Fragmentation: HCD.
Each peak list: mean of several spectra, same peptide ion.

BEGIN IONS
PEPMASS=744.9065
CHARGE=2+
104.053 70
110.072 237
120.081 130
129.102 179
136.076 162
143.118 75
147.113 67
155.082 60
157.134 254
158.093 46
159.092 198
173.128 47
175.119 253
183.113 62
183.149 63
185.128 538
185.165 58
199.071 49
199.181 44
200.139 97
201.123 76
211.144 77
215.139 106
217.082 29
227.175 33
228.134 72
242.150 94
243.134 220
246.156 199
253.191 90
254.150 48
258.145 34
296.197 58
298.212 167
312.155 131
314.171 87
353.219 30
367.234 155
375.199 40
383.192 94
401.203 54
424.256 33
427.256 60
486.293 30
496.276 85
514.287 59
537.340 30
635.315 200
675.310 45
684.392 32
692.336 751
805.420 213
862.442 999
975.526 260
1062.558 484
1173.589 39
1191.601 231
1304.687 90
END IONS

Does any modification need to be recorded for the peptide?
No.

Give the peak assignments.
{"136.076": "Imm-Y", "155.082": "internal GP", "157.134": "a2+", "158.093": "y1-NH3+", "173.128": "internal SL-CO", "175.119": "y1+", "183.113": "internal SL-H2O", "185.128": "b2+", "199.071": "internal ES-H2O", "201.123": "internal SL", "215.139": "internal LE-CO", "217.082": "internal ES", "228.134": "internal GLG", "243.134": "internal LE", "246.156": "y2+", "258.145": "internal SLG", "298.212": "b3+", "314.171": "internal ALE", "375.199": "y3+", "401.203": "internal ALES", "427.256": "b4+", "486.293": "a5+", "496.276": "b5-H2O+", "514.287": "b5+", "635.315": "y5+", "675.310": "y6-NH3+", "684.392": "b7+", "692.336": "y6+", "805.420": "y7+", "862.442": "y8+", "975.526": "y9+", "1062.558": "y10+", "1173.589": "y11-H2O+", "1191.601": "y11+", "1304.687": "y12+"}

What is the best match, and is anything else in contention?
LALESLGLGPYEAR
Conf.: confident, 99%
Competing matches: -

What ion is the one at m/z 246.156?
m/z: 246.156 | Ion: y2+ | Description: the last 2 residues (AR), charge 1+

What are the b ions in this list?
b2, b3, b4, b5 and b7.

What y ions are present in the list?
y1, y2, y3, y5, y6, y7, y8, y9, y10, y11 and y12.

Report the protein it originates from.
Glutathione-regulated potassium-efflux system protein KefC (kefC, P03819), residues 528 to 541.